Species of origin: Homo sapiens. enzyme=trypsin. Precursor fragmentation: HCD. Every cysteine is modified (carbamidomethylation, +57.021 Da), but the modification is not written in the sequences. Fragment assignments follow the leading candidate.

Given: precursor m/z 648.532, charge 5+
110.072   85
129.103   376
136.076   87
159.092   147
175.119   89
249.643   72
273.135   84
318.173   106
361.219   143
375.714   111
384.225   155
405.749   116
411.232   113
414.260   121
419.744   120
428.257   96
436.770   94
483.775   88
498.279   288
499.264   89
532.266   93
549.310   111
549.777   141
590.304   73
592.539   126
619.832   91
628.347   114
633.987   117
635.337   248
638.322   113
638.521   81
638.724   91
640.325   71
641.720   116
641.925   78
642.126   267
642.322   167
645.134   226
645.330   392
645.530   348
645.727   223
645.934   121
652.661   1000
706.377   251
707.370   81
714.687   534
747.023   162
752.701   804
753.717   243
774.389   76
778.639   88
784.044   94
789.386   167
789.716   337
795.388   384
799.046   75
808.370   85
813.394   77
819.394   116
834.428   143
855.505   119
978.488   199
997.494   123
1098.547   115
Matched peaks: y1 = 175.119; y3 = 361.219; y4 = 498.279; y4(2+) = 249.643; y5 = 635.337; y5(2+) = 318.173; y6 = 706.377; y7 = 834.428; y8 = 997.494; y9 = 1098.547; y9(2+) = 549.777; y17(2+) = 978.488; y17(3+) = 652.661; y18(3+) = 714.687; y19(3+) = 752.701; y20(3+) = 795.388; b8 = 855.505; b8(2+) = 428.257; b10(2+) = 549.310; y10-H2O(2+) = 590.304; b7-NH3(2+) = 384.225; b8-NH3(2+) = 419.744; b9-NH3(2+) = 483.775; prec-NH3(5+) = 645.134; immonium H = 110.072; immonium Y = 136.076; immonium W = 159.092; prec-NH3(5+) M+1 = 645.330; prec-NH3(5+) M+2 = 645.530; prec-NH3(5+) M+3 = 645.727
Putative peptide: KVKLSNNAQNWGMQRATNVTYQAHHVSR (confidence 90%)
Mods: none
Formula: C138H220N48O41S
Calculated monoisotopic mass: 3237.6326 Da
Backbone bonds with an ion: 12 of 27
Protein match: Bifunctional 3'-phosphoadenosine 5'-phosphosulfate synthase 1 (PAPSS1, O43252)
Taxon: Homo sapiens
Observed mass: 3237.624 Da